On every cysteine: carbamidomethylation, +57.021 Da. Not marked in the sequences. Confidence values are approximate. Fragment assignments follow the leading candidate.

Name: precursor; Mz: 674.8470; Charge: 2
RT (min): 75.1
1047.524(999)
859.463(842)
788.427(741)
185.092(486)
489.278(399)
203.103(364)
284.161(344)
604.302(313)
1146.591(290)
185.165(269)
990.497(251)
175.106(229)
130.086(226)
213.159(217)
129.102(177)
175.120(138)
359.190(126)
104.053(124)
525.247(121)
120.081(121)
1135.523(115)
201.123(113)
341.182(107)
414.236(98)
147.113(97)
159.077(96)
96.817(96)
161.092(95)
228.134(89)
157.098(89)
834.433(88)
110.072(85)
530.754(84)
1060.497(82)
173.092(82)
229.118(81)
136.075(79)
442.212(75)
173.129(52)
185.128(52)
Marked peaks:
175.120: y1 +R
489.278: y4 +SLN
604.302: y5 +D
788.427: y7 +LA
859.463: y8 +A
990.497: y9 +M
1047.524: y10 +G
1146.591: y11 +V
203.103: b2 +TT
359.190: b4 +VG
185.092: b2-H2O
284.161: b3-H2O
341.182: b4-H2O
175.106: a2
129.102: internal VG-CO
157.098: internal VG
173.129: internal TV-CO
185.128: internal AL
201.123: internal TV
228.134: internal LN
104.053: immonium M
Assignment: TTVGMALADSLNR (0.99)
Modified residues: none; Elemental formula: C55H97N17O20S; Share of listed intensity explained: 74%; Cleavages seen: 8 of 12; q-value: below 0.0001; Protein: Shikimate kinase 2 (aroL, P0A6E3); Taxon: Escherichia coli; Neutral mass: 1347.679 Da; Order taken from the database: L7-A8, S10-N12

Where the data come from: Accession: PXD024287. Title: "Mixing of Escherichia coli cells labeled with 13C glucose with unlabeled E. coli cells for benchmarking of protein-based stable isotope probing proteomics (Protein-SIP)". Taxonomy: Escherichia coli. Benchmark for protein-based stable isotope probing (Protein-SIP) algorithms. Escherichia coli was grown to near-complete labeling on M9 glucose in which 1% or 10% of the glucose was single-carbon (13C2) or fully labeled (13C1-6) 13C glucose, in triplicate cultures. Labeled cells were then mixed with unlabeled cells at fixed ratios (50% to 99% unlabeled) to test quantification of partial labeling. Conditions of this sample: strain: K-12; material: cell pellet; medium: M9 minimal medium with glucose. Protease: trypsin. MS instrument: Q Exactive Plus | fragmentation: HCD.